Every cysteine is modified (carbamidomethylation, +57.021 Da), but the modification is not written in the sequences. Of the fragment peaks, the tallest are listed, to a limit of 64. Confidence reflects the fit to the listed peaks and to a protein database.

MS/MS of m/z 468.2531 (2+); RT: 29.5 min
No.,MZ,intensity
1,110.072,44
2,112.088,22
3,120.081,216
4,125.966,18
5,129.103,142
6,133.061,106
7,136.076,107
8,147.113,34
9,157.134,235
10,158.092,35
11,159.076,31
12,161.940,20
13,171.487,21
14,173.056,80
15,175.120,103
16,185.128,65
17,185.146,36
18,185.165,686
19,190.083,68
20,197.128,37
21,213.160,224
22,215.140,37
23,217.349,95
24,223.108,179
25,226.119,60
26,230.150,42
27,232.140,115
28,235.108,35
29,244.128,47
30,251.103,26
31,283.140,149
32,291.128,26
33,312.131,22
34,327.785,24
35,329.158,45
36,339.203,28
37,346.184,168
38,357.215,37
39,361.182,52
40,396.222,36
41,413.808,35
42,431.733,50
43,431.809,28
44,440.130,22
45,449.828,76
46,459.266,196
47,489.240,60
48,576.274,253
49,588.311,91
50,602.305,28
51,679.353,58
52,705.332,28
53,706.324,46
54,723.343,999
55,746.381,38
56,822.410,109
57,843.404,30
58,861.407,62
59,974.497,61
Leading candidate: LVFSQEGR
Conf.: almost certain, 99%
Modifications: none
Formula: C41H66N12O13
Calculated mass: 934.4872 Da
Precursor mass error: +4.7 ppm
Share of listed intensity explained: 50%
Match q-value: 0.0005
Species: Homo sapiens
Residues whose order the peaks leave open: none
Annotation:
723.34,y6
185.17,a2
576.27,y5
213.16,b2
120.08,F immonium
232.14,y2
822.41,y7
175.12,y1
489.24,y4
361.18,y3
235.11,internal-FS
158.09,y1-NH3
705.33,y6-H2O
112.09,R-NH3 immonium
Likely co-fragmented peptide: ALDKLDGTEINGR [z=3] - b2 185.13, y3 346.18, y4 459.27, y5 588.31, y7 746.38, y8 861.41, y9 974.50

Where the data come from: Sample origin: Homo sapiens. The proteins were cleaved with trypsin. The mass spectrometer used was Q Exactive, with HCD as the fragmentation method.